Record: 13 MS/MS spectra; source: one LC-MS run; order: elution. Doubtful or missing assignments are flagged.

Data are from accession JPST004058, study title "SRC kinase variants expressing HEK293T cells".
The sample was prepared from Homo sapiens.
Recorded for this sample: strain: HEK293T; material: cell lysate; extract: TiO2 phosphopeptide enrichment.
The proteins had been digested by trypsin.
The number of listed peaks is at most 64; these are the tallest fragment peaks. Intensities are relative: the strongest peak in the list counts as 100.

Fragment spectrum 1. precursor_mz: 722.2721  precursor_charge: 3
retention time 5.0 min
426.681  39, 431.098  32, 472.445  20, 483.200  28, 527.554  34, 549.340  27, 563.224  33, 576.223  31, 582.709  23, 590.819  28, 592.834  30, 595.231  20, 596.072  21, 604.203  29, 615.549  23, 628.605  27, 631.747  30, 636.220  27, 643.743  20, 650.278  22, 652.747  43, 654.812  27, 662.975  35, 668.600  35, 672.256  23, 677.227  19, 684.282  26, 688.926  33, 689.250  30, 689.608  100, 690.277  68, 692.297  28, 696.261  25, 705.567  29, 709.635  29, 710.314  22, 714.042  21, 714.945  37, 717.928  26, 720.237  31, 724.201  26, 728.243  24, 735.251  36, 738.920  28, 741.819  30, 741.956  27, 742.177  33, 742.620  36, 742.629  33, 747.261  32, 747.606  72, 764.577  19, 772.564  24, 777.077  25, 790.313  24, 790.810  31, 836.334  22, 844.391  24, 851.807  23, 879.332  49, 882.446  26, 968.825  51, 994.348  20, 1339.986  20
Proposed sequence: none found

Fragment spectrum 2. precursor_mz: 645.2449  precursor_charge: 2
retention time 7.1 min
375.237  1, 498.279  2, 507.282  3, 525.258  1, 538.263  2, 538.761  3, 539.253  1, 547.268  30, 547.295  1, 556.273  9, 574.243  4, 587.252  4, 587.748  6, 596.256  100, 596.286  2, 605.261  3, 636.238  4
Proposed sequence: none found

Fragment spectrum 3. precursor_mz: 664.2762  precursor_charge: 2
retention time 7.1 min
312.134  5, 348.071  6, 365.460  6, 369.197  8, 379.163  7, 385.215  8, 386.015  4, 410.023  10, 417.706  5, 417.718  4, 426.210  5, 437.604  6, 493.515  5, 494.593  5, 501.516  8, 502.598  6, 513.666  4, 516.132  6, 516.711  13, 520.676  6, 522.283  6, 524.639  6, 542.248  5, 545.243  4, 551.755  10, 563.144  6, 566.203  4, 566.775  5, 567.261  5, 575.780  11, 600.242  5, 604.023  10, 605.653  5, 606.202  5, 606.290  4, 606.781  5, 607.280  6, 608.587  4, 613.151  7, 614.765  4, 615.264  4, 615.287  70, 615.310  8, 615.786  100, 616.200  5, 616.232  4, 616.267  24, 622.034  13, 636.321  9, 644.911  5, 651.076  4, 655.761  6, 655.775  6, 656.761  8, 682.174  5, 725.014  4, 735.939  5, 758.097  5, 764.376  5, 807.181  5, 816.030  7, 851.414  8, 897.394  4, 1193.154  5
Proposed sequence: RVEHNQSYS(ph)Q (45%); or RVEHNQSY(ph)SQ (5%)
Labelled peaks (best match): 379.163 -> y3-H3PO4; 385.215 -> b3; 426.210 -> b7^2+; 522.283 -> b4; 542.248 -> b9-H3PO4^2+; 615.287 -> precursor-H3PO4^2+; 615.786 -> precursor-H3PO4^2+ 13C; 636.321 -> b5; 655.761 -> precursor-NH3^2+; 764.376 -> b6; 851.414 -> b7

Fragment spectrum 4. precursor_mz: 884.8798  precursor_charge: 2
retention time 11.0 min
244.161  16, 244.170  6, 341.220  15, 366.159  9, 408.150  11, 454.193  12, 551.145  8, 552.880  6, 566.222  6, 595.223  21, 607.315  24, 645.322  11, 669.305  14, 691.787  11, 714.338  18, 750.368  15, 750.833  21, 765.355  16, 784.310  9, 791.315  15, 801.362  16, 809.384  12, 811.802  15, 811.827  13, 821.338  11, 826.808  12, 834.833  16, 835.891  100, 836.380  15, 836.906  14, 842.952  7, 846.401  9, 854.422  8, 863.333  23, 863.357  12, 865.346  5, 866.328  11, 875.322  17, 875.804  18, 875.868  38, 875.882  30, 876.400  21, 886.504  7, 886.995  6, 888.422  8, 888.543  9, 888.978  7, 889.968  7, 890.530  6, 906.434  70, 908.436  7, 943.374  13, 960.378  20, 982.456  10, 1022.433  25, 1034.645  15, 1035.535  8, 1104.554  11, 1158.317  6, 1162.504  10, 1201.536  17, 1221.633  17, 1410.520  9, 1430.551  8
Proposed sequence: PGDGGS(ph)PSKPSDHEPPK (55%); or PGDGGSPS(ph)KPSDHEPPK (45%)
Labelled peaks (best match): 244.170 -> y2; 341.220 -> y3; 551.145 -> b6; 566.222 -> int. PSDHE; 607.315 -> y5; 765.355 -> b9-H3PO4; 809.384 -> y7; 811.827 -> b16^2+; 835.891 -> precursor-H3PO4^2+; 863.333 -> b9; 875.868 -> precursor-H2O^2+; 888.422 -> y8-H2O; 906.434 -> y8; 943.374 -> b10-NH3; 960.378 -> b10; 1104.554 -> y10-NH3; 1201.536 -> b13-H3PO4; 1410.520 -> b14-H2O

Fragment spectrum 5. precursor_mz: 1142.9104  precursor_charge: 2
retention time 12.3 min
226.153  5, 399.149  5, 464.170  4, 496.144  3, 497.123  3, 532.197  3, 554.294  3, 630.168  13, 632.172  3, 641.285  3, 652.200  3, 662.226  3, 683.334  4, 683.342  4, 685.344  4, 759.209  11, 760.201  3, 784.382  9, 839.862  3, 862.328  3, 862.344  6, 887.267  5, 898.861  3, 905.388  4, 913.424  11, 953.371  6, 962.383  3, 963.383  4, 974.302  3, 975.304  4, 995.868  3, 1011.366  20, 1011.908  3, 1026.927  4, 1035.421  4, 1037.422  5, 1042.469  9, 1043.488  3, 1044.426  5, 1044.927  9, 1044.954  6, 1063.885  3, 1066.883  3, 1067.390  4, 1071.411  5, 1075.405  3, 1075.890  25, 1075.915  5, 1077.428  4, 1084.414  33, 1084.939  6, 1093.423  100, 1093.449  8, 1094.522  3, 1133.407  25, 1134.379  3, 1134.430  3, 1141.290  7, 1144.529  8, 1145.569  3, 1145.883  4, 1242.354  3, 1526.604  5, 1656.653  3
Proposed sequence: KPAQEETEETS(ph)SQES(ph)AEED via the M+1 peak (55%); or KPAQEETEET(ph)SSQES(ph)AEED via the M+1 peak (20%); or KPAQEETEETSS(ph)QES(ph)AEED via the M+1 peak (20%)
Labelled peaks (best match): 226.153 -> b2; 496.144 -> int. QES(ph)A; 554.294 -> b5; 630.168 -> y5; 683.334 -> b6; 759.209 -> y6; 784.382 -> b7; 862.344 -> b15-H3PO4^2+; 887.267 -> y7; 913.424 -> b8; 962.383 -> b17-H3PO4^2+; 974.302 -> y8; 975.304 -> y8 13C; 1011.366 -> b17^2+; 1042.469 -> b9; 1066.883 -> b18-H2O^2+; 1067.390 -> b18-H2O^2+ 13C; 1075.890 -> b18^2+; 1093.423 -> precursor-H3PO4^2+; 1133.407 -> precursor-H2O^2+; 1141.290 -> y9; 1242.354 -> y10

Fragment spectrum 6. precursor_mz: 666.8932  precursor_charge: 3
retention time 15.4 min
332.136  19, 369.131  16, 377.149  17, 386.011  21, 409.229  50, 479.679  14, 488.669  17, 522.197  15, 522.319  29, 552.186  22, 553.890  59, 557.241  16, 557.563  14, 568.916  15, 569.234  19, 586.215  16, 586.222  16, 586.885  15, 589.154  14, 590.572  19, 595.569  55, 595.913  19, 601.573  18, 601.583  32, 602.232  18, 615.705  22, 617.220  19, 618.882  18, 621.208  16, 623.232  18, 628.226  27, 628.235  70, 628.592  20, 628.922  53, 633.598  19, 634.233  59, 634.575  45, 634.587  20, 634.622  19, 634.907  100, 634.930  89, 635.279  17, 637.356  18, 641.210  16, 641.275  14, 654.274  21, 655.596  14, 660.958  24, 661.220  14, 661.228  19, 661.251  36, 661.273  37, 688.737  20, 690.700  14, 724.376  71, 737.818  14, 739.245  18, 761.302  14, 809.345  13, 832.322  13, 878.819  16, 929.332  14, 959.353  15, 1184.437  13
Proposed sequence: GSS(ph)DGRGS(ph)DS(ph)ESDLPHR (55%); or GS(ph)SDGRGS(ph)DS(ph)ESDLPHR (5%)
Labelled peaks (best match): 409.229 -> y3; 522.319 -> y4; 589.154 -> b11-H3PO4^2+; 634.233 -> precursor-H3PO4^3+; 661.220 -> precursor-NH3^3+; 724.376 -> y6; 737.818 -> y13-H3PO4^2+; 878.819 -> y15-H3PO4^2+

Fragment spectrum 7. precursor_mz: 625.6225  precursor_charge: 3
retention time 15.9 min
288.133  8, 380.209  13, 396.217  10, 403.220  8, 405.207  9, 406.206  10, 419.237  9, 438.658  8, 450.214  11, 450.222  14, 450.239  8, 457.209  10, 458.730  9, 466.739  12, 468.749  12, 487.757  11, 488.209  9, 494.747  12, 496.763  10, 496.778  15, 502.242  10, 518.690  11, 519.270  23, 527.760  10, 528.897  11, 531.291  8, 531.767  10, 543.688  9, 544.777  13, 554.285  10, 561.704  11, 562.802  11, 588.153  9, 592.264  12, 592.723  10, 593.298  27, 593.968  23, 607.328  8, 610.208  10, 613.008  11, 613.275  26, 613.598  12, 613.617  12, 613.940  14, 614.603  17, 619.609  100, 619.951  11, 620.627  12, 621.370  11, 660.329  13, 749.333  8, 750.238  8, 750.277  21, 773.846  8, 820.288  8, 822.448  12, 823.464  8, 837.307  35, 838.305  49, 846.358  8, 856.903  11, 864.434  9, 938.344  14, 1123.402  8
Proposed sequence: KPNPLANSNTSGY(ph)SESK via the M+1 peak (35%)
Labelled peaks: 403.220 -> b8-NH3^2+; 419.237 -> b4-H2O; 450.222 -> y4; 468.749 -> b9^2+; 519.270 -> b10^2+; 554.285 -> b11-NH3^2+; 561.704 -> y10-NH3^2+; 619.609 -> precursor-NH3^3+; 621.370 -> b6; 750.277 -> y6; 820.288 -> y7-NH3; 822.448 -> b8; 837.307 -> y7; 838.305 -> y7 13C; 938.344 -> y8

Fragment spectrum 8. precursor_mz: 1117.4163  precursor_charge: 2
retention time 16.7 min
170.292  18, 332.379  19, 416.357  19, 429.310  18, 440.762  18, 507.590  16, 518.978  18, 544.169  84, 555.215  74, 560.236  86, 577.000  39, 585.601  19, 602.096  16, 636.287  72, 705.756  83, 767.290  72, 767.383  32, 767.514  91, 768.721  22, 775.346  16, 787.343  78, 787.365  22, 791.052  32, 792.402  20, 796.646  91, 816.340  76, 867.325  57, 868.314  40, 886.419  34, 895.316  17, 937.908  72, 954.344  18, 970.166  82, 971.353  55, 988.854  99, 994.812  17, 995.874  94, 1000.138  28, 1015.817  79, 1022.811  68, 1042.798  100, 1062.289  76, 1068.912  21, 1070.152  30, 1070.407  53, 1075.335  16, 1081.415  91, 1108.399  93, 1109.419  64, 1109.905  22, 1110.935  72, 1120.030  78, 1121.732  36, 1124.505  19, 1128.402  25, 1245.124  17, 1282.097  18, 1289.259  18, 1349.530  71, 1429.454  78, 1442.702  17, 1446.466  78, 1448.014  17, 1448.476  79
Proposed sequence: GSSEQAES(ph)DNM(ox)DVPPEDDSK via the M+1 peak (25%)
Labelled peaks: 560.236 -> b6; 787.343 -> y7; 886.419 -> y8; 1108.399 -> precursor-NH3^2+; 1429.454 -> b13-NH3; 1446.466 -> b13

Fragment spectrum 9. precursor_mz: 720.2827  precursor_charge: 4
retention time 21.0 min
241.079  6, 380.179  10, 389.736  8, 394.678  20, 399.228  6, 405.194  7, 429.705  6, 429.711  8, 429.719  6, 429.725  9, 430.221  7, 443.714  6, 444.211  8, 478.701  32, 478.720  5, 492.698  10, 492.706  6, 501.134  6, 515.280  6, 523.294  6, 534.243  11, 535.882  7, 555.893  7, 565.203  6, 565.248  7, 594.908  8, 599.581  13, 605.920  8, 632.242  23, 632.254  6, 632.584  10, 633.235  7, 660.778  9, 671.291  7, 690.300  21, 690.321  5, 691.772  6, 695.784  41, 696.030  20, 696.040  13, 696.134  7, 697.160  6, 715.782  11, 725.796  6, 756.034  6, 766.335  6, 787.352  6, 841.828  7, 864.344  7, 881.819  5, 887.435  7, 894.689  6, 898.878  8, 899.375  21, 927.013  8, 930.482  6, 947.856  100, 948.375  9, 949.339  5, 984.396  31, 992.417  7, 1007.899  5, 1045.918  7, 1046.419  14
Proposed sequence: VTRS(ph)PS(ph)PVPQEEHS(ph)DPEMTEEEK (75%); or VT(ph)RSPS(ph)PVPQEEHS(ph)DPEMTEEEK (5%)
Labelled peaks (best match): 405.194 -> y3; 443.714 -> b8-H3PO4^2+; 492.698 -> b8^2+; 523.294 -> b5-H3PO4; 534.243 -> y4; 632.242 -> y15^3+; 660.778 -> b11-H2O^2+; 690.300 -> b6-H3PO4; 695.784 -> precursor-H3PO4^4+; 696.030 -> precursor-H3PO4^4+ 13C; 696.040 -> precursor-H3PO4^4+ 13C; 715.782 -> precursor-H2O^4+; 725.796 -> b12-NH3^2+; 766.335 -> y6; 787.352 -> b7-H3PO4; 898.878 -> y15-H3PO4^2+; 927.013 -> y22^3+; 947.856 -> y15^2+; 984.396 -> b8; 992.417 -> y8; 1007.899 -> b17-H3PO4^2+; 1045.918 -> y17^2+; 1046.419 -> y17^2+ 13C

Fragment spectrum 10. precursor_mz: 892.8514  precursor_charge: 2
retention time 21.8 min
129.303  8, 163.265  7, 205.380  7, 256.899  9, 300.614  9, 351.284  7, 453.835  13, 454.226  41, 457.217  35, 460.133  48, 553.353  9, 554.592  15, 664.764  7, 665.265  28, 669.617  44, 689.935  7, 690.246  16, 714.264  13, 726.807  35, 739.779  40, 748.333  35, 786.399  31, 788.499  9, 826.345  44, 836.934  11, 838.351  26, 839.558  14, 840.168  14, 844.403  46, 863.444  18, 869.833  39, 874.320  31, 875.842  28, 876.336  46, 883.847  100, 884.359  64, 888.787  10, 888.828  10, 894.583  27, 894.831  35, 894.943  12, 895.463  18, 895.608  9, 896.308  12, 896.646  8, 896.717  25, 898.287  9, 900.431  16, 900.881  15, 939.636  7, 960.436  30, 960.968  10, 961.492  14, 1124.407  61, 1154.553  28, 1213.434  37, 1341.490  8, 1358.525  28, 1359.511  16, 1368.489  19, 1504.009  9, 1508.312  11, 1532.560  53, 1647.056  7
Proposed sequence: GRENY(ph)SSYSSFSSPH (45%)
Labelled peaks: 457.217 -> b4; 714.264 -> b12-H2O^2+; 748.333 -> y7; 874.320 -> b7; 883.847 -> precursor-H2O^2+; 884.359 -> precursor-NH3^2+; 1124.407 -> b9; 1341.490 -> b11-NH3; 1358.525 -> b11; 1532.560 -> b13

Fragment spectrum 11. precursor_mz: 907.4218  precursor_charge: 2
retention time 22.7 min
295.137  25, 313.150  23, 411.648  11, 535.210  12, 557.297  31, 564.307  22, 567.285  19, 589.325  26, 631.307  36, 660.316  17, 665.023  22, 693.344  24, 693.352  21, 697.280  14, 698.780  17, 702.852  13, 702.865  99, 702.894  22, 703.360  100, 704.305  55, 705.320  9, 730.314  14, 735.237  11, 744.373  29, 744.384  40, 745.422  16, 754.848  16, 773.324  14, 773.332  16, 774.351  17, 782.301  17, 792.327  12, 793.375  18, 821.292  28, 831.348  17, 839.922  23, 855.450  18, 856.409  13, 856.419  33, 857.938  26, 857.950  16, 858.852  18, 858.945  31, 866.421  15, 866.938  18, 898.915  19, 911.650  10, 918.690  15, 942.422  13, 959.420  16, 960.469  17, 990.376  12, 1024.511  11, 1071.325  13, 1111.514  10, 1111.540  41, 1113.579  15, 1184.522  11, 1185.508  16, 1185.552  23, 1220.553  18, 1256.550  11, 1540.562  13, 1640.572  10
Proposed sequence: unknown

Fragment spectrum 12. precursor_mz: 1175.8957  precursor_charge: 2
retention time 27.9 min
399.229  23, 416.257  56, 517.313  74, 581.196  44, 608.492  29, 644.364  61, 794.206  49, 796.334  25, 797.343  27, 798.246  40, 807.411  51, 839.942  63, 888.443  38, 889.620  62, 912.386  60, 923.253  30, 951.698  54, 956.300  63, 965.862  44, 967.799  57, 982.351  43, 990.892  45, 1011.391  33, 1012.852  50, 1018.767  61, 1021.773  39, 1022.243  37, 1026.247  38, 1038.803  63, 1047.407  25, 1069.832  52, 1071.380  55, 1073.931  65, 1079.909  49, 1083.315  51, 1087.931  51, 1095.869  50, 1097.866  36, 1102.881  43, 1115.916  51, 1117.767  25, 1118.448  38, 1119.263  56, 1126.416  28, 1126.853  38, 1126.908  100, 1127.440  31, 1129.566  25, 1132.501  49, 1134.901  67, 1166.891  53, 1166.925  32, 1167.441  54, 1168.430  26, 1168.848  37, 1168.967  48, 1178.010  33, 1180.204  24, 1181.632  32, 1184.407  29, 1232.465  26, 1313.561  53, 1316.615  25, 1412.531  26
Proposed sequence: KTS(ph)S(ph)DDES(ph)EEDEDDLLQR (35%); or KT(ph)SS(ph)DDES(ph)EEDEDDLLQR (15%); or KT(ph)S(ph)SDDES(ph)EEDEDDLLQR (15%)
Labelled peaks (best match): 399.229 -> y3-NH3; 416.257 -> y3; 581.196 -> b5-H3PO4; 644.364 -> y5; 794.206 -> b6; 888.443 -> y7; 923.253 -> b7; 1126.908 -> precursor-H3PO4^2+; 1132.501 -> y9; 1166.891 -> precursor-H2O^2+

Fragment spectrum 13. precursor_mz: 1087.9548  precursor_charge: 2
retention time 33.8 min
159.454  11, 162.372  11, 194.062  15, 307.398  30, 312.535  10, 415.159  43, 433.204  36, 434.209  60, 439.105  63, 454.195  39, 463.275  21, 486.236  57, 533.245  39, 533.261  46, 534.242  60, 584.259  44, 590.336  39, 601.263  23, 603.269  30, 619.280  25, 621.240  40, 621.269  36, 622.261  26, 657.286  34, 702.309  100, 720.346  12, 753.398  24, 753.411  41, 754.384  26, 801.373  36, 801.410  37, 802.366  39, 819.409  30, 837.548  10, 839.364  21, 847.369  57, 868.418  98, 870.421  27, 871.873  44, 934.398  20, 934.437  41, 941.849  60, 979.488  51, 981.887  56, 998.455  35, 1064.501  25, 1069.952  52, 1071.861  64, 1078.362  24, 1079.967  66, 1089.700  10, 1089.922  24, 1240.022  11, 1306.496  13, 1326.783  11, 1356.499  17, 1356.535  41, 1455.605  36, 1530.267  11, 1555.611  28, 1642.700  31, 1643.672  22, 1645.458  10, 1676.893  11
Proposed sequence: VDSMVSTVDY(ph)EDYQSVTR via the M+1 peak (55%)
Labelled peaks: 415.159 -> b4-H2O; 590.336 -> y5; 601.263 -> b6-H2O; 619.280 -> b6; 702.309 -> b7-H2O; 753.398 -> y6; 801.373 -> b8-H2O; 819.409 -> b8; 868.418 -> y7; 934.437 -> b9; 1306.496 -> b11; 1555.611 -> y12; 1642.700 -> y13